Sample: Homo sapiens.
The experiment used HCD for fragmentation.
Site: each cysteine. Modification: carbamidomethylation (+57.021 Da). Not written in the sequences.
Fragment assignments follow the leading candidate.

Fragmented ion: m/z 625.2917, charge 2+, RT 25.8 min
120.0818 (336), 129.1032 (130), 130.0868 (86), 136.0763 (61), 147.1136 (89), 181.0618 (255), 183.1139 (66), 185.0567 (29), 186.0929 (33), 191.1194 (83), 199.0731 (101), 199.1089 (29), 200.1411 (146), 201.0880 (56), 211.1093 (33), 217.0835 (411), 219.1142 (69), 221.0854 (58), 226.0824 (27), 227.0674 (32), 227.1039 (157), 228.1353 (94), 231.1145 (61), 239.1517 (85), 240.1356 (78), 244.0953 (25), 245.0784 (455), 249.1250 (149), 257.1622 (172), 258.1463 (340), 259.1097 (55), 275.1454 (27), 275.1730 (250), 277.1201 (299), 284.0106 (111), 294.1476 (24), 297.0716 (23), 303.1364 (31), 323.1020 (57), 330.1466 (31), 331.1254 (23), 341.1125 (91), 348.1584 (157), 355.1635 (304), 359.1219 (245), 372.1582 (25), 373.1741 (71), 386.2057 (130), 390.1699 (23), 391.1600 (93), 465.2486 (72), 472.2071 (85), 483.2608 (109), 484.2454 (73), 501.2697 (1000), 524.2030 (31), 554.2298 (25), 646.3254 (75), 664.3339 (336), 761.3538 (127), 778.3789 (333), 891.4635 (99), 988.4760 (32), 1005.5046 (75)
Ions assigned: y4 at 501.2697; b2 at 245.0784; a2 at 217.0835; y2-NH3 at 258.1463; y5 at 664.3339; y6 at 778.3789; int(PEQ) at 355.1635; y2 at 275.1730; b3 at 359.1219; y2-H2O at 257.1622; int(PE) at 227.1039; int(NL-CO) at 200.1411; y3-H2O at 386.2057; y1-H2O at 129.1032; y6-NH3 at 761.3538; y4-H2O at 483.2608; y7 at 891.4635; int(NL) at 228.1353; b3-H2O at 341.1125; y1 at 147.1136; y1-NH3 at 130.0868; b4 at 472.2071; y8 at 1005.5046; y5-H2O at 646.3254; y4-NH3 at 484.2454; immonium Y at 136.0763; y8-NH3 at 988.4760; b2-H2O at 227.0674; int(PE-CO) at 199.1089; int(EN-H2O) at 226.0824; int(EN) at 244.0953; int(YPE-H2O) at 372.1582; a3 at 331.1254; int(YPE) at 390.1699
Proposed peptides: {"DENLNYPEQK": "high"}
Calculated monoisotopic mass: 1248.5622 Da
Error: +5.3 ppm
Backbone bonds with an ion: 7 of 9
Taxon: Homo sapiens
Observed mass: 1248.569 Da
Order not fixed by the main ion series: D1-E2, P7-E8